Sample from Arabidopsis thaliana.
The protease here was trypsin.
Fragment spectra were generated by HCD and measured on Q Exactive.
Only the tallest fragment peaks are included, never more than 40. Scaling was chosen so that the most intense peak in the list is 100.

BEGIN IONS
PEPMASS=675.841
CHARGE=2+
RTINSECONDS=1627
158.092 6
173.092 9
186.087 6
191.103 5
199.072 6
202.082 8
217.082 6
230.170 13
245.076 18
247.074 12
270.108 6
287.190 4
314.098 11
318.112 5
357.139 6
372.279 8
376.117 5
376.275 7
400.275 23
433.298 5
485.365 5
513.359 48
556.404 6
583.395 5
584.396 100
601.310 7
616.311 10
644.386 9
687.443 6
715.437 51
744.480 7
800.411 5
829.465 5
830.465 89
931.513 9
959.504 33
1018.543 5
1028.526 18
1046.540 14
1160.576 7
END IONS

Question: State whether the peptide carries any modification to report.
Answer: Yes, a TMT 6/10/11-plex tag on the N-terminus.

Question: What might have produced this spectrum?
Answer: [TMT6plex]-GILAMDESNAT
Estimated confidence: 99%

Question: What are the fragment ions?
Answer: 158.09 int(NA-28) | 173.09 y_2-18 | 186.09 int(NA) | 191.10 y_2 | 199.07 int(ES-18) | 202.08 int(SN) | 217.08 int(ES) | 230.17 intact tag | 245.08 int(DE) | 247.07 int(MD) | 287.19 b_1 | 318.11 int(AMD) | 372.28 a_2 | 376.12 int(MDE) | 400.28 b_2 | 485.37 a_3 | 513.36 b_3 | 556.40 a_4 | 584.40 b_4 | 687.44 a_5 | 715.44 b_5 | 830.47 b_6 | 931.51 a_7 | 959.50 b_7 | 1018.54 a_8 | 1028.53 b_8-18 | 1046.54 b_8 | 1160.58 b_9